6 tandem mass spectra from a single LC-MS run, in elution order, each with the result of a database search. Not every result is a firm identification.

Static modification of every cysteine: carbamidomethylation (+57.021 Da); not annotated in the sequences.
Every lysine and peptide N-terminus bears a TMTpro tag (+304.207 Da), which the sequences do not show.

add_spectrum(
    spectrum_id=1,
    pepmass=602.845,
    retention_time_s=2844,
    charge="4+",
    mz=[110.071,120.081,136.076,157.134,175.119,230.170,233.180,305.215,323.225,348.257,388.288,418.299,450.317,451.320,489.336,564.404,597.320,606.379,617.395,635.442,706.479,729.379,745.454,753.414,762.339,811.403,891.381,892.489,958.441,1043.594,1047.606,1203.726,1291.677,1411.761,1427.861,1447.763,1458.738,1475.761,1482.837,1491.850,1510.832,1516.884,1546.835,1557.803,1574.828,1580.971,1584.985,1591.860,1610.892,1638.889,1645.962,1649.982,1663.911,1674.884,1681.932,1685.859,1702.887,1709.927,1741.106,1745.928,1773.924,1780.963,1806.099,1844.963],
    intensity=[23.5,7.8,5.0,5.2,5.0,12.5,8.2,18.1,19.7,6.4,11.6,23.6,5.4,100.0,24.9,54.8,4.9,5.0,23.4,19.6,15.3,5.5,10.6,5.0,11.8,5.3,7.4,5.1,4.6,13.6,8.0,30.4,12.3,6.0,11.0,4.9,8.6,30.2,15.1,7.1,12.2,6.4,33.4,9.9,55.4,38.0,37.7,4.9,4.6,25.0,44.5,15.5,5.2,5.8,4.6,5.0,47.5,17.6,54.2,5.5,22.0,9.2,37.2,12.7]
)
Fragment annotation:
ion	m/z
intact tag	305.215
b1	418.299
y1	451.320
b2	489.336
y2	564.404
b3	617.395
y3	635.442
y4	706.479
b10-H2O²⁺	729.379
b4	745.454
b5	892.489
b8	1291.677
b10-CH4SO	1411.761
a10	1447.763
b10-NH3	1458.738
b10	1475.761
b11-CH4SO	1510.832
y11	1516.884
a11	1546.835
b11-NH3	1557.803
b11	1574.828
b12-CH4SO	1638.889
y12	1663.911
a12	1674.884
b12-NH3	1685.859
b12	1702.887
b13-CH4SO	1709.927
a13	1745.928
b13	1773.924
b14-CH4SO	1780.963
b14	1844.963
Rank 1: LAQQM(+15.99)ENRPSVQAALK [almost certain]
Chemical formula: C91[13C]14H180N26[15N]4O31S | Calculated mass: 2407.3503 Da | Matched intensity: 57%

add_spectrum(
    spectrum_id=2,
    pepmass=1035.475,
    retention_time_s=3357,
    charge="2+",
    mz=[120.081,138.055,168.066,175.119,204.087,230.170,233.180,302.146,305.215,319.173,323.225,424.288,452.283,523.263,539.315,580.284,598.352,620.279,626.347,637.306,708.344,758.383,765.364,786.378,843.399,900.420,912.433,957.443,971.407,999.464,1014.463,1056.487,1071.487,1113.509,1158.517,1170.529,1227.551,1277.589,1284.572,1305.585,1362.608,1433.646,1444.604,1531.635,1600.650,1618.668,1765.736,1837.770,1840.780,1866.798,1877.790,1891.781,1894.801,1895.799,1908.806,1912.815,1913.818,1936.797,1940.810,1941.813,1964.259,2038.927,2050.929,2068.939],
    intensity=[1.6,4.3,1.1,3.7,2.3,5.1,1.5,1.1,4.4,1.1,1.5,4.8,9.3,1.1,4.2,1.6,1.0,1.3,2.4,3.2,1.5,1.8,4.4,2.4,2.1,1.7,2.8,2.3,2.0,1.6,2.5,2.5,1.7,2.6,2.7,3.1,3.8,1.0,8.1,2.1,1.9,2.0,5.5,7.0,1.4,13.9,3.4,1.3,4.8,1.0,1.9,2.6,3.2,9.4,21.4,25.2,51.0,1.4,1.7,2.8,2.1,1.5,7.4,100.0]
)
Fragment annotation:
ion	m/z
imm. F	120.081
y1	175.119
y3-NH3	302.146
intact tag	305.215
y3	319.173
a1	424.288
b1	452.283
y5	523.263
b2	539.315
y6	580.284
a3	598.352
y7-NH3	620.279
b3	626.347
y7	637.306
y8	708.344
a4	758.383
y9	765.364
b4	786.378
b5	843.399
b6	900.420
y10	912.433
b7	957.443
y11	999.464
b8	1014.463
y12	1056.487
b9	1071.487
y13	1113.509
b10	1158.517
y14	1170.529
y15	1227.551
a11	1277.589
y16	1284.572
b11	1305.585
b12	1362.608
b13	1433.646
y17	1444.604
y18	1531.635
y19-H2O	1600.650
y19	1618.668
Rank 1: FSSCGGGGGSFGAGGGFGSR [almost certain]
Chemical formula: C81[13C]7H129N25[15N]2O29S | Calculated mass: 2068.9346 Da | Matched intensity: 32%

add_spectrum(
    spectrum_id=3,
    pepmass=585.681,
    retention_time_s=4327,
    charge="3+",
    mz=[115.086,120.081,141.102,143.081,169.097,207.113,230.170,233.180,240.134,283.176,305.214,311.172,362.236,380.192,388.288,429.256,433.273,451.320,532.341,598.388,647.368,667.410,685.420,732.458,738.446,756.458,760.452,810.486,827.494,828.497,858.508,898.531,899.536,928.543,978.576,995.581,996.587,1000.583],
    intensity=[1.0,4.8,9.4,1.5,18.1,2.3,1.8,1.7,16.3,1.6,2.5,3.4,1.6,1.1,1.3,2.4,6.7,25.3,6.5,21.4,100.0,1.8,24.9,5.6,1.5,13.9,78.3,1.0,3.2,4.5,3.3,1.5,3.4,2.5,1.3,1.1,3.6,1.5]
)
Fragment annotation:
ion	m/z
internal AA-CO	115.086
imm. F	120.081
internal PA-CO	141.102
internal AA	143.081
internal PA	169.097
internal PAA	240.134
intact tag	305.214
internal PAAA	311.172
b1	362.236
b2	433.273
y1	451.320
b3	532.341
y2	598.388
b4	647.368
y3-H2O	667.410
y3	685.420
a5	732.458
y4-H2O	738.446
y4	756.458
b5	760.452
y5	827.494
y6	898.531
b7	928.543
y7	995.581
Rank 1: GAVDIPAAASFK [almost certain]
Chemical formula: C68[13C]14H133N15[15N]4O22 | Calculated mass: 1754.0224 Da | Matched intensity: 92%

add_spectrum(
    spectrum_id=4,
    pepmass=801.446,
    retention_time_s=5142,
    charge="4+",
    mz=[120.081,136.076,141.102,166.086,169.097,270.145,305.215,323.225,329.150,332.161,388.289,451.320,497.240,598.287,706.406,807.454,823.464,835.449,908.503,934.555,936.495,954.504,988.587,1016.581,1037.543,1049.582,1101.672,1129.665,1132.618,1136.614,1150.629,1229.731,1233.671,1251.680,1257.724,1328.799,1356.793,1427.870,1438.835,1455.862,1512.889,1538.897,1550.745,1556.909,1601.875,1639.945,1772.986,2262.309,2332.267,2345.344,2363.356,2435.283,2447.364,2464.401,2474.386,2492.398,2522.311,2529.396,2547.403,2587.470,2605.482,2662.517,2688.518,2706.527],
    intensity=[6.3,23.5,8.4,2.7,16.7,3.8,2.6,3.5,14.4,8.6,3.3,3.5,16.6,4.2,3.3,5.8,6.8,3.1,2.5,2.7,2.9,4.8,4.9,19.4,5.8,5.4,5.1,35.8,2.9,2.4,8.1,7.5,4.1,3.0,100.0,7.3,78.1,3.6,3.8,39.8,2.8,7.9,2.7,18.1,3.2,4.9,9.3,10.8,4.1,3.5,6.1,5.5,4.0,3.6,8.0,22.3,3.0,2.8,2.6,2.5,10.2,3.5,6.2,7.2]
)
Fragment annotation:
ion	m/z
imm. F	120.081
imm. Y	136.076
internal PA-CO	141.102
y1	166.086
internal PA	169.097
internal TPA	270.145
intact tag	305.215
y2	329.150
internal PAY	332.161
y4	497.240
y5	598.287
internal TDGK	706.406
a7	988.587
b7	1016.581
a8	1101.672
b8	1129.665
y18²⁺	1150.629
a9	1229.731
b9	1257.724
a10	1328.799
b10	1356.793
a11	1427.870
b11-NH3	1438.835
b11	1455.862
b12-H2O	1538.897
b12	1556.909
parent²⁺	1601.875
b13-H2O	1639.945
b14	1772.986
b16	2262.309
b17-H2O	2345.344
b17	2363.356
a18	2464.401
b18-H2O	2474.386
b18	2492.398
b19-H2O	2587.470
b19	2605.482
b20-H2O	2688.518
b20	2706.527
Rank 1: RPNSGSLIQVVTTDGKTELTPAYF [almost certain]
Chemical formula: C131[13C]14H234N32[15N]4O44 | Calculated mass: 3201.7531 Da | Matched intensity: 85%

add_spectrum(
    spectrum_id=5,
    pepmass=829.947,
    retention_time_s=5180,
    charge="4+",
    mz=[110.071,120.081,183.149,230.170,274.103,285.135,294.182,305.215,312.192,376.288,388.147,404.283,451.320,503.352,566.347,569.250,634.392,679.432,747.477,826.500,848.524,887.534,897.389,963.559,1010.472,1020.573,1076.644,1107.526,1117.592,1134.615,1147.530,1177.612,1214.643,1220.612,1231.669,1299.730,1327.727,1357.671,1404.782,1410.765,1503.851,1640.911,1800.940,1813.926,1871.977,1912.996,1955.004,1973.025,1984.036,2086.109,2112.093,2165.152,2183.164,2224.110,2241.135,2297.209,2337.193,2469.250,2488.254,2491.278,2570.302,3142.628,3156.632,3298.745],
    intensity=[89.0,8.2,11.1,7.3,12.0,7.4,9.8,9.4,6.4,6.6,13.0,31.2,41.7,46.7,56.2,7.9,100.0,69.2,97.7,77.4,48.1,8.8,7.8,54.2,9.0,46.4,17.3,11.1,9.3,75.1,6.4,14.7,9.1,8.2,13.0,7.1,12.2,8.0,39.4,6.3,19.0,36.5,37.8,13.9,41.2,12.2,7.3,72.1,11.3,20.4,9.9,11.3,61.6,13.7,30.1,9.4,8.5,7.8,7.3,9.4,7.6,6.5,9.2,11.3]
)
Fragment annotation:
ion	m/z
imm. H	110.071
imm. F	120.081
internal TGD	274.103
internal HF	285.135
internal PLT-H2O	294.182
intact tag	305.215
internal PLT	312.192
a1	376.288
internal TGDN	388.147
b1	404.283
y1	451.320
b2	503.352
y2	566.347
b3	634.392
y3	679.432
b4	747.477
y4	826.500
b5	848.524
b6-H2O	887.534
y5	963.559
b7	1020.573
y6	1076.644
b8-NH3	1117.592
b8	1134.615
b19²⁺	1177.612
b9-NH3	1214.643
b9	1231.669
b10-NH3	1327.727
y9	1404.782
y10	1503.851
y11	1640.911
y12	1800.940
b14	1813.926
y13	1871.977
b15	1912.996
y14-H2O	1955.004
y14	1973.025
b16	1984.036
y15	2086.109
b17	2112.093
y16-H2O	2165.152
y16	2183.164
b18-NH3	2224.110
b18	2241.135
y17	2297.209
b19-NH3	2337.193
y19	2469.250
b20	2491.278
y20	2570.302
Rank 1: VVMITGDNPLTACHVAQELHFIDK [almost certain]
Chemical formula: C135[13C]14H240N34[15N]4O42S2 | Calculated mass: 3315.7605 Da | Matched intensity: 92%

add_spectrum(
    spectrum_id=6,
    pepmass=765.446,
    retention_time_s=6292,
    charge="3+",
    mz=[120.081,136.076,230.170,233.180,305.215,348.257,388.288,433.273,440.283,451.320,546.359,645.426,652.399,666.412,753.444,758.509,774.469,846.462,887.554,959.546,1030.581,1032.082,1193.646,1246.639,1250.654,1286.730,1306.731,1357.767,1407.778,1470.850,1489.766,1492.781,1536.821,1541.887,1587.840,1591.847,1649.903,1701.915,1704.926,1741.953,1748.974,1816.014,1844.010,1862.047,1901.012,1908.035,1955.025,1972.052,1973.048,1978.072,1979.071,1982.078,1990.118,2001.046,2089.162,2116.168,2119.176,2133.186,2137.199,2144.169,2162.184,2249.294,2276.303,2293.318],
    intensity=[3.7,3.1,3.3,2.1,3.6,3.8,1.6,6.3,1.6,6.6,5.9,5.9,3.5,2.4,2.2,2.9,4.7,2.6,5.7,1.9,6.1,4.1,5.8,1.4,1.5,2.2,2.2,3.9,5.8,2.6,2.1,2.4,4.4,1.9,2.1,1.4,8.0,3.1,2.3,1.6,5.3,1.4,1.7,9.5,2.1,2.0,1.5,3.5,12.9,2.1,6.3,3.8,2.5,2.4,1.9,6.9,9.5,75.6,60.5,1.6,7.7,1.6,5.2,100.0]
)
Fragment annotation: no assignments
Rank 1: unidentified

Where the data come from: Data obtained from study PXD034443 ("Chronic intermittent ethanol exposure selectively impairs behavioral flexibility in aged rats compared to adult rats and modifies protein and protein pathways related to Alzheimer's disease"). Taxon: Rattus norvegicus. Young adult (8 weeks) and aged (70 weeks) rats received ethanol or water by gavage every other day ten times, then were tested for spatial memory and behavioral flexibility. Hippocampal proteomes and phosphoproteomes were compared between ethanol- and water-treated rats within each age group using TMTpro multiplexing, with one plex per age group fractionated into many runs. Sample details: material: hippocampus; time: aged (70 weeks old at start); tmt mix: ethanol gavage and water gavage rats; fraction: 8. The proteins underwent trypsin digestion. The measurements were made on Q Exactive HF.